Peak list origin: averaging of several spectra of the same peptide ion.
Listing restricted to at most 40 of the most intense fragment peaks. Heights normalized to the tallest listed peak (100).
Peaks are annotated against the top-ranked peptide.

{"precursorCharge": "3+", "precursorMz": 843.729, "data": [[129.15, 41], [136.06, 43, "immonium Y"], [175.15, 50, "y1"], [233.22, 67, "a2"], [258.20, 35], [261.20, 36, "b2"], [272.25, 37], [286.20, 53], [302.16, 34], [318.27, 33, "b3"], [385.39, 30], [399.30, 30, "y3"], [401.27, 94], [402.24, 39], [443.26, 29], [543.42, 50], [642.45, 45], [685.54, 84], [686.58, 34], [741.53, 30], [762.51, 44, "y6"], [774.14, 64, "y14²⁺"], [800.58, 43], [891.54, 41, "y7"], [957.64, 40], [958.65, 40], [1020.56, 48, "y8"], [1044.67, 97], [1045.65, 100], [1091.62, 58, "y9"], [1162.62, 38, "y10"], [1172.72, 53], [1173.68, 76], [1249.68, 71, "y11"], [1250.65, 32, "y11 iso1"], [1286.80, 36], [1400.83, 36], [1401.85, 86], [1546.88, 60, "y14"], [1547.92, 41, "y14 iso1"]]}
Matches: {"LFGYGDLGC[Carbamidomethyl]PSLSAAEEYSLHSR": "near certain, 99%"}
Calculated monoisotopic mass: 2528.1642 Da
Explained intensity: 38%
Cleavages seen: 11 of 22
Order not fixed by the main ion series: L1-F2, Y4-C9, P10-L12, Y18-L20, H21-S22

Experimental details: The sample originates from Zea mays. The technique used to fragment the peptides was HCD. MS2 resolution: low (0.5 m/z tolerance).